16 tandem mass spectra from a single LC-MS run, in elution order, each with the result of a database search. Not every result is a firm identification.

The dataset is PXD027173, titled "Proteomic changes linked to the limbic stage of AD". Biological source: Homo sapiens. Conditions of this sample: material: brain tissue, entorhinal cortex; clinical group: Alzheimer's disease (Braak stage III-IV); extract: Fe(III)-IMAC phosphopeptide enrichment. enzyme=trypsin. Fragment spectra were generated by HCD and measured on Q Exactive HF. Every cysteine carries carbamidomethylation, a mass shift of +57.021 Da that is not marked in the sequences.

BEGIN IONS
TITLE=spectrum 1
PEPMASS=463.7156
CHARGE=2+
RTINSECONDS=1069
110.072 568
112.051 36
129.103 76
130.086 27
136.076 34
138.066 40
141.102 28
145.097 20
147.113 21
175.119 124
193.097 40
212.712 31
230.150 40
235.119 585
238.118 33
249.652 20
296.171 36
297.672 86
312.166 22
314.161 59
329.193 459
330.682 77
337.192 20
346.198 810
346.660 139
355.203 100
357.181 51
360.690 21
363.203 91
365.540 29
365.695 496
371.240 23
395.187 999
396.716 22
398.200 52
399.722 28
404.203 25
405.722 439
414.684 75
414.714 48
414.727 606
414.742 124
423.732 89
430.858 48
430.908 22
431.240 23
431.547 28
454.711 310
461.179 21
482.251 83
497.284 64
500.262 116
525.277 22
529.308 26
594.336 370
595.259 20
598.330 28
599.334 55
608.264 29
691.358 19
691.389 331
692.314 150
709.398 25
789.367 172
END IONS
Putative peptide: HPPVS[+79.9663]PGR
Match confidence: firm
Mods: phosphorylation on S5
Cleavages seen: 6 of 7
Annotated peaks:
- y1, 175.119
- y3, 329.193
- y5, 595.259
- y6, 692.314
- y6++, 346.660
- y7, 789.367
- y7++, 395.187
- b2, 235.119
- b4, 431.240
- y3-NH3, 312.166
- y5-H3PO4, 497.284
- y6-H3PO4, 594.336
- y6-H3PO4++, 297.672
- y7-H3PO4, 691.389
- y7-H3PO4++, 346.198
- b3-H2O, 314.161
- b5-H3PO4, 500.262
- precursor-H3PO4++, 414.727
- precursor-H2O++, 454.711
- internal PPVS[+79.9663], 461.179
- imm. H, 110.072

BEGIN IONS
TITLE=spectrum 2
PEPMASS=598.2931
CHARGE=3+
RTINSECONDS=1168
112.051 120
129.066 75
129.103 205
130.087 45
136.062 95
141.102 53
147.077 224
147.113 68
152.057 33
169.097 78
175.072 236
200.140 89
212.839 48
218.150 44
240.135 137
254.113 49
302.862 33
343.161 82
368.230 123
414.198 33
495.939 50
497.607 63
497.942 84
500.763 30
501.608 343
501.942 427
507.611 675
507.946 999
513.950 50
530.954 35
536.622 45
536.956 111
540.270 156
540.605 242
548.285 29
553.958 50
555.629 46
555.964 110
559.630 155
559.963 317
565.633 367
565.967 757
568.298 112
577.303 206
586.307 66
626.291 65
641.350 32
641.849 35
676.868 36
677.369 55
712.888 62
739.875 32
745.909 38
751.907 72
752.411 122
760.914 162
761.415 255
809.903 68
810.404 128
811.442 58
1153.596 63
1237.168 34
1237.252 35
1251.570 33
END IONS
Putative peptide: SSPAAKPGSTPS[+79.9663]RPSSAK
Match confidence: speculative
Also possible: SSPAAKPGSTPSRPSS[+79.9663]AK [speculative]; SSPAAKPGST[+79.9663]PSRPSSAK [speculative]; SSPAAKPGSTPSRPS[+79.9663]SAK [speculative]
Too few site-determining ions to place the modification firmly.
Annotated peaks (best match):
- y1, 147.113
- y2, 218.150
- y12, 1251.570
- y12++, 626.291
- y16++, 809.903
- y16+++, 540.270
- b2, 175.072
- b4, 343.161
- b5, 414.198
- y1-H2O, 129.103
- y1-NH3, 130.087
- y2-H2O, 200.140
- y8-H3PO4, 811.442
- y12-H3PO4, 1153.596
- y12-H3PO4++, 577.303
- y13-H3PO4++, 641.350
- y14-H3PO4++, 676.868
- y16-H3PO4++, 760.914
- b3-H2O, 254.113
- a2, 147.077
- precursor-H3PO4+++, 565.633
- internal PAA, 240.135
- internal PAAK, 368.230
- y16+++ 13C, 540.605
- y13-H3PO4++ 13C, 641.849
- y14-H3PO4++ 13C, 677.369
- y16-H3PO4++ 13C, 761.415
- y16++ 13C, 810.404

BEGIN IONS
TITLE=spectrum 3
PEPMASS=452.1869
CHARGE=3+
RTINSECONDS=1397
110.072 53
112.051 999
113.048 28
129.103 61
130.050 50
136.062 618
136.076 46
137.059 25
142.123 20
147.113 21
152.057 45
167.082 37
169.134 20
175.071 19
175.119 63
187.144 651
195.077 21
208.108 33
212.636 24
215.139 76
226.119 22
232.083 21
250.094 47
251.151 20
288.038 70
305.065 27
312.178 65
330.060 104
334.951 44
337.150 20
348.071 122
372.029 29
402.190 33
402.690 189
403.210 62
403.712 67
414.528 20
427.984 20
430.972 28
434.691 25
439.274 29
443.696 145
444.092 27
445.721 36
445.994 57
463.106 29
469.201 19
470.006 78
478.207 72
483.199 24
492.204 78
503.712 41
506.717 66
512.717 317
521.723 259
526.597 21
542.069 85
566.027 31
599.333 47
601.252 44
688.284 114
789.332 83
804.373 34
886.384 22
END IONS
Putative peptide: TISS[+79.9663]PTSCEHR
Match confidence: good
Mods: phosphorylation on S4
Cleavages seen: 7 of 10
Annotated peaks:
- y1, 175.119
- y2, 312.178
- y4, 601.252
- y5, 688.284
- y6, 789.332
- y7, 886.384
- y7++, 443.696
- b2, 215.139
- y7-H2O++, 434.691
- y8-H3PO4++, 478.207
- y9-H3PO4++, 521.723
- a2, 187.144
- imm. H, 110.072

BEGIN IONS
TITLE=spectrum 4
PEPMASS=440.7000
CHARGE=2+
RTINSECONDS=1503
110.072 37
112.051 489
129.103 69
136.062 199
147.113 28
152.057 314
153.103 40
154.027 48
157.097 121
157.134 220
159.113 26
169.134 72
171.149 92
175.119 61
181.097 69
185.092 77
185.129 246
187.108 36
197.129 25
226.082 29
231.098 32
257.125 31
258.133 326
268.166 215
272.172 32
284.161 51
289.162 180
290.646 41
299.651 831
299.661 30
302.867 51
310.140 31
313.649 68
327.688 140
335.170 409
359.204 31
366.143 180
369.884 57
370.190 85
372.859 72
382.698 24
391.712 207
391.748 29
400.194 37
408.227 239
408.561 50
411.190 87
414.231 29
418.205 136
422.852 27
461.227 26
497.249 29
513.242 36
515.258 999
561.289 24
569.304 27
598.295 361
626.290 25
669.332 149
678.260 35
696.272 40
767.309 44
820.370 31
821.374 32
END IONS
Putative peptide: LAT[+79.9663]PEGGR
Match confidence: firm
Mods: phosphorylation on T3
Cleavages seen: 6 of 7
Annotated peaks:
- y1, 175.119
- y3, 289.162
- y4, 418.205
- y5, 515.258
- y5++, 258.133
- y6, 696.272
- y7, 767.309
- b2, 185.129
- b3, 366.143
- y4-H2O, 400.194
- y5-H2O, 497.249
- y6-H3PO4, 598.295
- y6-H2O, 678.260
- y6-H3PO4++, 299.651
- y7-H3PO4, 669.332
- y7-H3PO4++, 335.170
- b3-H3PO4, 268.166
- a2, 157.134
- precursor-H3PO4++, 391.712

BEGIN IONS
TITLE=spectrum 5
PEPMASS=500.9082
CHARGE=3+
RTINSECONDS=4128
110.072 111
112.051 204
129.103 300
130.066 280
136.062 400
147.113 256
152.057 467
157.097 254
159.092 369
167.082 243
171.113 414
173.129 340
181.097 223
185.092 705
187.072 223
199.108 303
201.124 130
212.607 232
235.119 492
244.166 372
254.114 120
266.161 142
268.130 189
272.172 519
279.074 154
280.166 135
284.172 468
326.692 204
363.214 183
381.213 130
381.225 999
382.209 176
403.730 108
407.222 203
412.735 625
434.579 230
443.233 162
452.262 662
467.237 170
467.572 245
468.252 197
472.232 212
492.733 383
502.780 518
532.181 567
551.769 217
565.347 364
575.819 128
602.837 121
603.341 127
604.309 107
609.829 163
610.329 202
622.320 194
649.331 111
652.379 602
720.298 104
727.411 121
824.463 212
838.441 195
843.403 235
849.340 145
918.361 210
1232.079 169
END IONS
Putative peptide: SPS[+79.9663]PTLGESLAPHK
Match confidence: good
Mods: phosphorylation on S3
Cleavages seen: 9 of 13
Annotated peaks:
- y1, 147.113
- y2, 284.172
- y3, 381.225
- y4, 452.262
- y5, 565.347
- y6, 652.379
- y6++, 326.692
- y8, 838.441
- b2, 185.092
- b7, 720.298
- b8, 849.340
- y1-H2O, 129.103
- y2-H2O, 266.161
- y3-H2O, 363.214
- y7-H2O++, 382.209
- y12-H3PO4++, 609.829
- b2-H2O, 167.082
- b3-H3PO4, 254.114
- b5-H2O, 532.181
- b7-H3PO4, 622.320
- b9-H2O, 918.361
- a2, 157.097
- precursor-H3PO4+++, 468.252
- imm. H, 110.072
- y12-H3PO4++ 13C, 610.329

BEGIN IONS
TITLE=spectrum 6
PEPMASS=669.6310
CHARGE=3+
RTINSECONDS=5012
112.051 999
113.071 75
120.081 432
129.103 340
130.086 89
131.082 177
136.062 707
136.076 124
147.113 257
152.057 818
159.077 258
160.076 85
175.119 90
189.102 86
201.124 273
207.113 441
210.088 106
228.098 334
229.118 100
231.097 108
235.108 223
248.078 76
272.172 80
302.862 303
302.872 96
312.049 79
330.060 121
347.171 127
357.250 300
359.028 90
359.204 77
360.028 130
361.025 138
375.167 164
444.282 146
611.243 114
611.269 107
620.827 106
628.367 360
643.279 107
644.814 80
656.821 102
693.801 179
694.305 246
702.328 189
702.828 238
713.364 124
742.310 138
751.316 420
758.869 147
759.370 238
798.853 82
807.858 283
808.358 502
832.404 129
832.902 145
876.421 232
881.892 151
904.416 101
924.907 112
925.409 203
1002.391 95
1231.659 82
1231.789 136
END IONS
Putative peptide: ASSFLDTSKDCS[+79.9663]PSSPLK
Match confidence: good
Also possible: ASSFLDTS[+79.9663]KDCSPSSPLK [speculative]
Too few site-determining ions to place the modification firmly.
Mods: phosphorylation on S12
Cleavages seen: 9 of 17
Annotated peaks (best match):
- y1, 147.113
- y3, 357.250
- y4, 444.282
- y6, 628.367
- y11++, 643.279
- y12++, 693.801
- y13++, 751.316
- y14++, 807.858
- y16++, 924.907
- b2, 159.077
- y1-H2O, 129.103
- y1-NH3, 130.086
- y12-H3PO4++, 644.814
- y13-H3PO4++, 702.328
- y13-H2O++, 742.310
- y14-H3PO4++, 758.869
- y14-H2O++, 798.853
- y15-H3PO4++, 832.404
- b3-H2O, 228.098
- b4-H2O, 375.167
- a2, 131.082
- imm. F, 120.081
- y12++ 13C, 694.305
- y13-H3PO4++ 13C, 702.828
- y14-H3PO4++ 13C, 759.370
- y14++ 13C, 808.358
- y15-H3PO4++ 13C, 832.902
- y16++ 13C, 925.409

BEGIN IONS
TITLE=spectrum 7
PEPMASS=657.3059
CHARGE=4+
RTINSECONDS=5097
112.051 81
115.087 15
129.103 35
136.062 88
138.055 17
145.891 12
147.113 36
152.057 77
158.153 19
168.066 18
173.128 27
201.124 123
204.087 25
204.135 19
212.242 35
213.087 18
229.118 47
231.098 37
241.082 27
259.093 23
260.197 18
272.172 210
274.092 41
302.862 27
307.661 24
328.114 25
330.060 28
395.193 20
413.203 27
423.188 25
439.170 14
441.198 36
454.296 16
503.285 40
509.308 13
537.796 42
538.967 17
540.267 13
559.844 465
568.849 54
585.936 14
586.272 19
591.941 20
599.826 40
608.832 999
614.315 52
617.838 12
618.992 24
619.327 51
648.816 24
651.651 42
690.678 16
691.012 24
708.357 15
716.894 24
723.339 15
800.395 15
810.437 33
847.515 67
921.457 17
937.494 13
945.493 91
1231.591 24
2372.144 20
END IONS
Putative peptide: EESLVEELS[+79.9663]PAS[+79.9663]EKKPVPPSEGK
Match confidence: good
Mods: phosphorylation on S9 and phosphorylation on S12
Cleavages seen: 6 of 22
Annotated peaks:
- y1, 147.113
- y2, 204.135
- y6, 614.315
- y6++, 307.661
- y8, 810.437
- y19+++, 723.339
- b2, 259.093
- y1-H2O, 129.103
- y13-H2O++, 708.357
- y14-H3PO4++, 716.894
- y15-H3PO4++, 800.395
- y17-H3PO4++, 921.457
- b2-H2O, 241.082
- b3-H2O, 328.114
- b4-H2O, 441.198
- b5-H2O, 540.267
- a2, 231.098

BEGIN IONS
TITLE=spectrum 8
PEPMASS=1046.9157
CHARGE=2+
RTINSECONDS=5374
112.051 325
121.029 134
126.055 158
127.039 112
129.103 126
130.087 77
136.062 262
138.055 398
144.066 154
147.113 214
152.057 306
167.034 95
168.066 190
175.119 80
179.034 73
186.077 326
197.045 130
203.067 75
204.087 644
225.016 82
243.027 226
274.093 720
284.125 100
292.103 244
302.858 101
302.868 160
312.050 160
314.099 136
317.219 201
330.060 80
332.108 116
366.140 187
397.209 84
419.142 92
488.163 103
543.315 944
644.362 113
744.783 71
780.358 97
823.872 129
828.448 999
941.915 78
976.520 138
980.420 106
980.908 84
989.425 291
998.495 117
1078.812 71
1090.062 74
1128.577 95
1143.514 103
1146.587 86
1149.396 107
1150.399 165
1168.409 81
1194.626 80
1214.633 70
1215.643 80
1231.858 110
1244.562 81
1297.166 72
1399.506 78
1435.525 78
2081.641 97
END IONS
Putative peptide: DSESSNDDTS[+79.9663]FPSTPEGIK
Match confidence: tentative
Also possible: DSESSNDDT[+79.9663]SFPSTPEGIK [speculative]; DSESS[+79.9663]NDDTSFPSTPEGIK [speculative]
Too few site-determining ions to place the modification firmly.
Annotated peaks (best match):
- y1, 147.113
- y3, 317.219
- y5, 543.315
- y6, 644.362
- y8, 828.448
- b2, 203.067
- b3, 332.108
- b4, 419.142
- y1-H2O, 129.103
- y1-NH3, 130.087
- b3-H2O, 314.099
- b5-H2O, 488.163
- internal PEG, 284.125
- internal PEGI, 397.209

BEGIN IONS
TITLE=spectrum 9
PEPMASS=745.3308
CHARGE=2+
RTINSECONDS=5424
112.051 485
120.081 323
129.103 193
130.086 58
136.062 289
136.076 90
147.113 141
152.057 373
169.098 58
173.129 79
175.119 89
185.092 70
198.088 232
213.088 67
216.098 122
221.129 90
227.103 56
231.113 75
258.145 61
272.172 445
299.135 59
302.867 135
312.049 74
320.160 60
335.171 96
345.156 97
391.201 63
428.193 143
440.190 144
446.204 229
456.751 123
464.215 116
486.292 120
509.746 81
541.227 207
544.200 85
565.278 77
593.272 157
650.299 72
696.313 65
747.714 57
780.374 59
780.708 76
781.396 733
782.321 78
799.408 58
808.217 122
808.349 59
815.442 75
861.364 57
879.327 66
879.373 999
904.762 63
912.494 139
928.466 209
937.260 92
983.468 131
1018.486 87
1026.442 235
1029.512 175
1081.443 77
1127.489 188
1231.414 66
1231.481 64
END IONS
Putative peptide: GSAFTFPSQQS[+79.9663]PR
Match confidence: firm
Mods: phosphorylation on S11
Cleavages seen: 7 of 12
Annotated peaks:
- y1, 175.119
- y2, 272.172
- y6, 782.321
- y7, 879.373
- y7++, 440.190
- y8, 1026.442
- y9, 1127.489
- b3, 216.098
- b5, 464.215
- y7-H3PO4, 781.396
- y7-H2O, 861.364
- y7-H3PO4++, 391.201
- y8-H3PO4, 928.466
- y9-H3PO4, 1029.512
- b3-H2O, 198.088
- b4-H2O, 345.156
- b5-H2O, 446.204
- b6-H2O, 593.272
- internal PS, 185.092
- internal AFT, 320.160
- imm. F, 120.081

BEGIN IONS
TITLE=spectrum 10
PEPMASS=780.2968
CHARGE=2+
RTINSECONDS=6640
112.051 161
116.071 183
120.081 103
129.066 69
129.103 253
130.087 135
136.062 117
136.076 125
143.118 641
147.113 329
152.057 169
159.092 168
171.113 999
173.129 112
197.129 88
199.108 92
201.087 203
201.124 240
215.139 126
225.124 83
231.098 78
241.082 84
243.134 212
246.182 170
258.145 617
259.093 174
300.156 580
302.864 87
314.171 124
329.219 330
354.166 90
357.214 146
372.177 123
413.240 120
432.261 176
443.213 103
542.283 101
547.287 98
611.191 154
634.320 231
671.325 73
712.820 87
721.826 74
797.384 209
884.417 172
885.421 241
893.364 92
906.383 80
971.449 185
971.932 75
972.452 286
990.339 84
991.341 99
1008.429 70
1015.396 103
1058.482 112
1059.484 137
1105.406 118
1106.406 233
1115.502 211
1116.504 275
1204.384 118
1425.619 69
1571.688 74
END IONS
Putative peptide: SLGVPAGEAS[+79.9663]PGCT[+79.9663]P
Match confidence: good
Mods: phosphorylation on S10 and phosphorylation on T14
Cleavages seen: 5 of 14
Annotated peaks:
- y1, 116.071
- y5, 611.191
- b2, 201.124
- b3, 258.145
- b4, 357.214
- y2-H3PO4, 199.108
- y11-H3PO4, 1105.406
- a2, 173.129
- a4, 329.219

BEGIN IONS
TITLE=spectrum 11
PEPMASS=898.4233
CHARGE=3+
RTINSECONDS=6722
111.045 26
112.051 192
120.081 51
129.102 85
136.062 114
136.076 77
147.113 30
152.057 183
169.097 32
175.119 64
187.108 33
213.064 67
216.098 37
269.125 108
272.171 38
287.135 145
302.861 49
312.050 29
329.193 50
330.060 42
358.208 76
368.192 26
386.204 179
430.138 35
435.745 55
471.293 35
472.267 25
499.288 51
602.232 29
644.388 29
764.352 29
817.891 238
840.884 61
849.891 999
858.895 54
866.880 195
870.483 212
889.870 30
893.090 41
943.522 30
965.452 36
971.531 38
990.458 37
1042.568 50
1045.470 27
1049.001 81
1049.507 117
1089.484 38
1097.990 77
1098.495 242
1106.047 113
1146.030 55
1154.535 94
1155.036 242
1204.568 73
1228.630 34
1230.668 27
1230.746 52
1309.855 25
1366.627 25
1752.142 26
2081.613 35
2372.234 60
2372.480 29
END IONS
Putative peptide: AGSAVISEEGRS[+79.9663]PGSGEATPEAWVIR
Match confidence: tentative
Also possible: AGSAVISEEGRSPGS[+79.9663]GEATPEAWVIR [speculative]; AGSAVIS[+79.9663]EEGRSPGSGEATPEAWVIR [speculative]
Too few site-determining ions to place the modification firmly.
Annotated peaks (best match):
- y1, 175.119
- y5, 644.388
- y7, 870.483
- y7++, 435.745
- y8, 971.531
- y9, 1042.568
- y11, 1228.630
- y20++, 1097.990
- y21++, 1154.535
- b3, 216.098
- b4, 287.135
- b5, 386.204
- b6, 499.288
- y19-H2O++, 1045.470
- y20-H3PO4++, 1049.001
- y20-NH3++, 1089.484
- y21-NH3++, 1146.030
- b4-H2O, 269.125
- b5-H2O, 368.192
- a5, 358.208
- a6, 471.293
- y20-H3PO4++ 13C, 1049.507
- y21++ 13C, 1155.036

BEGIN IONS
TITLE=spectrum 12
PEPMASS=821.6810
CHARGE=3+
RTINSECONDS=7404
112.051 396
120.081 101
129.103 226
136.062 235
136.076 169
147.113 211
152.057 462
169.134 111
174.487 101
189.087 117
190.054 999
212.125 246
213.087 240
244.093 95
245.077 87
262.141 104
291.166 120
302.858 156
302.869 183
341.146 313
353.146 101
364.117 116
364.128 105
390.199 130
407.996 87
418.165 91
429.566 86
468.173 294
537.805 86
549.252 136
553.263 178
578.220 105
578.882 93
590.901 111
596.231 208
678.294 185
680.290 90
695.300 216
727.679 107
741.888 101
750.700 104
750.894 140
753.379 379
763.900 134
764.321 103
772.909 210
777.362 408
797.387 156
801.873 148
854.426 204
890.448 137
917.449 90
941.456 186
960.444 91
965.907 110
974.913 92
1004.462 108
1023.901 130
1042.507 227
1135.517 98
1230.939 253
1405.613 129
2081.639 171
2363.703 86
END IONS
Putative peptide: [-17.0265]-QGSPDQVS[+79.9663]PVSEM[+15.9949]TSTSLYQDK
Match confidence: firm
Mods: cyclisation to pyroglutamate on the N-terminus, phosphorylation on S8 and oxidation on M13
Cleavages seen: 13 of 21
Annotated peaks:
- y1, 147.113
- y2, 262.141
- y3, 390.199
- y4, 553.263
- y6, 753.379
- y7, 854.426
- y8, 941.456
- y9, 1042.507
- y12, 1405.613
- b4, 353.146
- b5, 468.173
- b6, 596.231
- b7, 695.300
- y1-H2O, 129.103
- b6-H2O, 578.220
- b8-H3PO4, 764.321
- b10-H3PO4, 960.444
- internal PDQ, 341.146
- internal SEM[+15.9949], 364.117
- internal VS[+79.9663]P, 364.128
- imm. Y, 136.076

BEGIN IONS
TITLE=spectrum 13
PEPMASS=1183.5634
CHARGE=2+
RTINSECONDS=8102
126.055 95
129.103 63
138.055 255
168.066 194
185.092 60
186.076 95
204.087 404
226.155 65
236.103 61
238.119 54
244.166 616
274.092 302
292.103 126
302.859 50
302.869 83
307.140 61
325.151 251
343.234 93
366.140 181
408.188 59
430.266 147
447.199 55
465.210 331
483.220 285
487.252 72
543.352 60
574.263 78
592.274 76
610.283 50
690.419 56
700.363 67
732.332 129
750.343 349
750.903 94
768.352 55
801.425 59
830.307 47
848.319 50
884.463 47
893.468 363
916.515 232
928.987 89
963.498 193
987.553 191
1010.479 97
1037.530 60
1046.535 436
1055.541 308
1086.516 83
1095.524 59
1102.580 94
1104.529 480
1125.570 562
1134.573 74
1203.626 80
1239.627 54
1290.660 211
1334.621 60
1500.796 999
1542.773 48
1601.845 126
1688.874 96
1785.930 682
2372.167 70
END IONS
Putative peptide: SAPSS[+79.9663]APSTPLSTDAPEFLSVPK
Match confidence: fair
Also possible: SAPS[+79.9663]SAPSTPLSTDAPEFLSVPK [speculative]
Too few site-determining ions to place the modification firmly.
Annotated peaks (best match):
- y2, 244.166
- y3, 343.234
- y4, 430.266
- y5, 543.352
- y6, 690.419
- y8, 916.515
- y9, 987.553
- y10, 1102.580
- y11, 1203.626
- y12, 1290.660
- y14, 1500.796
- y14++, 750.903
- y15, 1601.845
- y15++, 801.425
- y16, 1688.874
- y17, 1785.930
- y17++, 893.468
- y18++, 928.987
- y21++, 1104.529
- y1-H2O, 129.103
- y2-H2O, 226.155
- y17-H2O++, 884.463
- y19-H3PO4++, 963.498
- y21-H3PO4++, 1055.541
- y21-H2O++, 1095.524
- b3-H2O, 238.119
- b4-H2O, 325.151
- b6-H3PO4, 483.220
- b9-H3PO4, 768.352
- b9-H2O, 848.319
- precursor-H3PO4++, 1134.573
- internal PS, 185.092
- internal PEFL, 487.252

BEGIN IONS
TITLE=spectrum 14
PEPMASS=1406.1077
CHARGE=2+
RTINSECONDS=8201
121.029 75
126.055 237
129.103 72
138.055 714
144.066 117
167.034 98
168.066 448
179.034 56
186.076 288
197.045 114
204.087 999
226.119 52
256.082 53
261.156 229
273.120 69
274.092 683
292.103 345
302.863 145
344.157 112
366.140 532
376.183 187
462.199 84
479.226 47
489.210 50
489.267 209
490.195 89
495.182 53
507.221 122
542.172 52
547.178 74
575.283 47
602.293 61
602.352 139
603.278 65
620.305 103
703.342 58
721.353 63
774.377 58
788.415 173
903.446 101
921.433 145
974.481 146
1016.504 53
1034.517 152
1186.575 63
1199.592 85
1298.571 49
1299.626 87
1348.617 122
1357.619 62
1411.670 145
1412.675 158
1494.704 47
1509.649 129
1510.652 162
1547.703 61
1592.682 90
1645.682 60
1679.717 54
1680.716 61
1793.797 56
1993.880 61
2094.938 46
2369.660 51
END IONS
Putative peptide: TGNAYLTAELST[+79.9663]PDGS[+79.9663]VADGEILDNK
Match confidence: good
Also possible: TGNAYLTAELS[+79.9663]TPDGS[+79.9663]VADGEILDNK [speculative]
Too few site-determining ions to place the modification firmly.
Mods: phosphorylation on T12 and phosphorylation on S16
Cleavages seen: 15 of 25
Annotated peaks (best match):
- y2, 261.156
- y3, 376.183
- y4, 489.267
- y5, 602.352
- y7, 788.415
- y8, 903.446
- y9, 974.481
- y14, 1509.649
- b3, 273.120
- b4, 344.157
- b5, 507.221
- b6, 620.305
- b7, 721.353
- b9, 921.433
- b10, 1034.517
- y1-H2O, 129.103
- y12-H3PO4, 1199.592
- y14-H3PO4, 1411.670
- y15-H3PO4, 1592.682
- y16-H3PO4, 1679.717
- b5-H2O, 489.210
- b5-NH3, 490.195
- b6-H2O, 602.293
- b6-NH3, 603.278
- b7-H2O, 703.342
- b8-H2O, 774.377
- b10-H2O, 1016.504
- a5, 479.226
- y14-H3PO4 13C, 1412.675
- y14 13C, 1510.652
- y16-H3PO4 13C, 1680.716

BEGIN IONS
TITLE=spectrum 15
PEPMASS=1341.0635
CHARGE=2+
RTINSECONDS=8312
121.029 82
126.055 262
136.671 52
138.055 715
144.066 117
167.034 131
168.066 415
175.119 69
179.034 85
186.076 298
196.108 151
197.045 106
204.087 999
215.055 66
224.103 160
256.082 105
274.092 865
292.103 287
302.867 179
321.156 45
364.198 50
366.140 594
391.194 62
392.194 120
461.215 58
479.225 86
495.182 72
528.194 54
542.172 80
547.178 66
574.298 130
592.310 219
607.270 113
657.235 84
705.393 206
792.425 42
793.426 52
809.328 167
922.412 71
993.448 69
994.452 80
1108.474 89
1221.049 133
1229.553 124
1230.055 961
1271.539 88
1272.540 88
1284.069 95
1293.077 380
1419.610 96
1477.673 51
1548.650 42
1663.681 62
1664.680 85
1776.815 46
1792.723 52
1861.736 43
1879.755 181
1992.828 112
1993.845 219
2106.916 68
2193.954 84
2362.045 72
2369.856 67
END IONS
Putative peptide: GS[+79.9663]PPASILSEDEFYDALSDSESER
Match confidence: tentative
Also possible: GSPPAS[+79.9663]ILSEDEFYDALSDSESER [speculative]; GSPPASILS[+79.9663]EDEFYDALSDSESER [speculative]
Too few site-determining ions to place the modification firmly.
Annotated peaks (best match):
- y1, 175.119
- y3, 391.194
- y5, 607.270
- y7, 809.328
- y8, 922.412
- y9, 993.448
- y10, 1108.474
- y11, 1271.539
- y16-NH3, 1861.736
- b3-H3PO4, 224.103
- b4-H3PO4, 321.156
- b5-H3PO4, 392.194
- b6-H3PO4, 479.225
- b7-H3PO4, 592.310
- b8-H3PO4, 705.393
- b9-H3PO4, 792.425
- y9 13C, 994.452
- y11 13C, 1272.540

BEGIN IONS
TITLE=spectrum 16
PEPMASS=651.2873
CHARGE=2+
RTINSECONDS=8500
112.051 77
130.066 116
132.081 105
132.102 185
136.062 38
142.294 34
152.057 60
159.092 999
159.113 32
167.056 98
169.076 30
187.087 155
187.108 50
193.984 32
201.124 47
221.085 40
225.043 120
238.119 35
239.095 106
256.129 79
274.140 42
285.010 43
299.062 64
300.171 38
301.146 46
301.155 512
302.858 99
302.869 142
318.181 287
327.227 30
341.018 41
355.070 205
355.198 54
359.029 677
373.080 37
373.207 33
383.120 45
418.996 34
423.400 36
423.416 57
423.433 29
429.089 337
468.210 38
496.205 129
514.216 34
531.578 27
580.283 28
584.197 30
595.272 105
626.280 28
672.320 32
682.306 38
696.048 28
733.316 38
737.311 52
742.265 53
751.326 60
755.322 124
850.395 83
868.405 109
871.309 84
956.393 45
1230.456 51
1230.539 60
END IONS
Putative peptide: VSSVSS[+79.9663]DEIWL
Match confidence: tentative
Also possible: VSSVS[+79.9663]SDEIWL [tentative]
Too few site-determining ions to place the modification firmly.
Annotated peaks (best match):
- y1, 132.102
- y2, 318.181
- b2, 187.108
- b3, 274.140
- b4, 373.207
- b7, 742.265
- b8, 871.309
- y2-H2O, 300.171
- b3-H2O, 256.129
- b4-H2O, 355.198
- a2, 159.113
- imm. W, 159.092